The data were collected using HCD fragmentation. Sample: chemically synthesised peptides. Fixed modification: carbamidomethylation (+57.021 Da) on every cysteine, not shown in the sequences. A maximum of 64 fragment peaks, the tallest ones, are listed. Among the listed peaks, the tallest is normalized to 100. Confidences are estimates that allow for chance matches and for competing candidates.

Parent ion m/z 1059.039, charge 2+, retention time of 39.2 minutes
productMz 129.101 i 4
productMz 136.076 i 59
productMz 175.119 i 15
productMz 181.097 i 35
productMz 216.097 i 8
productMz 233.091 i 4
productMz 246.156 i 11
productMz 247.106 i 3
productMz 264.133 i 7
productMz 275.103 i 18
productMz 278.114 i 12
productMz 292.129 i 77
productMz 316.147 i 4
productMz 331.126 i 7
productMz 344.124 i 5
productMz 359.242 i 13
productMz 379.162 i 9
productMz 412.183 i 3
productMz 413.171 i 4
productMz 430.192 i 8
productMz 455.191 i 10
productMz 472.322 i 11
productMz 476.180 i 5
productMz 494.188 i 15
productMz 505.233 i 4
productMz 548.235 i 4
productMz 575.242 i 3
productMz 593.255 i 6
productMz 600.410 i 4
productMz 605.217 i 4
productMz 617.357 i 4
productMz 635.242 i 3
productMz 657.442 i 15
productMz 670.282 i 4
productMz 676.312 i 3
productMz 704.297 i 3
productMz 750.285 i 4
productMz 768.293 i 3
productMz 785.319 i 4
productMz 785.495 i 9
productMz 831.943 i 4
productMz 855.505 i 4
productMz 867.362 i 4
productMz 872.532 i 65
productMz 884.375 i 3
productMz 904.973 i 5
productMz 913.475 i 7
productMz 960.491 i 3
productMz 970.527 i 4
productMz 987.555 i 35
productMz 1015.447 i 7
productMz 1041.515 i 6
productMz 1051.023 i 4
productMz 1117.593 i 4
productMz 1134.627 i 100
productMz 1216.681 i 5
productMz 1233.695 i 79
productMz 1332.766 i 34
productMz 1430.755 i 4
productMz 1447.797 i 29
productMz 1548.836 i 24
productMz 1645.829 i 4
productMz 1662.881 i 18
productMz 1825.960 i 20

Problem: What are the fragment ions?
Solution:
- imm Y, 136.076
- y1+, 175.119
- internal-NT, 216.097
- y2+, 246.156
- a2+, 264.133
- b2-NH3+, 275.103
- internal-YN, 278.114
- b2+, 292.129
- internal-NTD, 331.126
- y3+, 359.242
- internal-YNT, 379.162
- internal-NTDV, 430.192
- b3+, 455.191
- y4+, 472.322
- internal-YNTD, 494.188
- y5+, 600.410
- y11++, 617.357
- y6+, 657.442
- b5+, 670.282
- b6-NH3+, 768.293
- b6+, 785.319
- y7+, 785.495
- y15++, 831.943
- y8-NH3+, 855.505
- b7-NH3+, 867.362
- y8+, 872.532
- b7+, 884.375
- y16-NH3++, 904.973
- y16++, 913.475
- y9-NH3+, 970.527
- y9+, 987.555
- y10-NH3+, 1117.593
- y10+, 1134.627
- y11-NH3+, 1216.681
- y11+, 1233.695
- y12+, 1332.766
- y13-NH3+, 1430.755
- y13+, 1447.797
- y14+, 1548.836
- y15+, 1662.881
- y16+, 1825.960

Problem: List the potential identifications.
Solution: YQYNTDVVFDSQGKLLAR (secure)